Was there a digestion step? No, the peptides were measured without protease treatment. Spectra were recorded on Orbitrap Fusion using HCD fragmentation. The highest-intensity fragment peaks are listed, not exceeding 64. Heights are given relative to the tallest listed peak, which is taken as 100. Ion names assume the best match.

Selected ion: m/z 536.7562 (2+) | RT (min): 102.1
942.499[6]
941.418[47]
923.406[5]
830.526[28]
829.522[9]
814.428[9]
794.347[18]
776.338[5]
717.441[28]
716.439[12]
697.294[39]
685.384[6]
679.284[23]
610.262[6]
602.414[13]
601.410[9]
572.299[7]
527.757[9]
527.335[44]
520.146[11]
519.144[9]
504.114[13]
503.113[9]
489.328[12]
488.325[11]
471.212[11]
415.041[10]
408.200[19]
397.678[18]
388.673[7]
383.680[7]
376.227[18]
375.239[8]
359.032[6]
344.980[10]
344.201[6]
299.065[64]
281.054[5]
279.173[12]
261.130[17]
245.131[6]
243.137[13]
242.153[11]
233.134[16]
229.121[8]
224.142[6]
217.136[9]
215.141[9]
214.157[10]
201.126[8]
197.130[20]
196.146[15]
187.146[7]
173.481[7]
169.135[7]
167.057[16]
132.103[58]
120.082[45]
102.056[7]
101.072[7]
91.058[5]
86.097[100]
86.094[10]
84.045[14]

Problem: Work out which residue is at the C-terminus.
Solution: Leucine or isoleucine (L/I)

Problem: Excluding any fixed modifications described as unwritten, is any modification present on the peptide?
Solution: Yes, list oxidation on M1.

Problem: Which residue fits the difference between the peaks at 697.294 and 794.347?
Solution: The residue mass of proline (P) is 97.053, which matches the gap of 97.053.

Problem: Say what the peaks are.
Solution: y1 (132.103), y2 (279.173), y3 (376.227), b2 (261.130), b3 (408.200), b5 (610.262), b6 (697.294), b7 (794.347), b8 (941.418), b2-64 (197.130), b3-64 (344.201), b6-18 (679.284), b7-18 (776.338), b8-18 (923.406), a2 (233.134), precursor-18^2 (527.757), int(PF-28) (217.136), int(PF) (245.131), immonium L/I (86.097), immonium F (120.082)

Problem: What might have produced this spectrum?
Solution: M[+15.9949]LFSDSPFL (99%)

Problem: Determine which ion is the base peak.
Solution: The ion observed at m/z 86.097 is immonium L/I. It represents the immonium ion of leucine or isoleucine.

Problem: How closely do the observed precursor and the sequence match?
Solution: By calculation the m/z is 536.7546, which means an error of +2.9 ppm.

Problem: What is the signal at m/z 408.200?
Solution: Peak m/z 408.200 -> b3: the first 3 residues (MLF), charge 1+.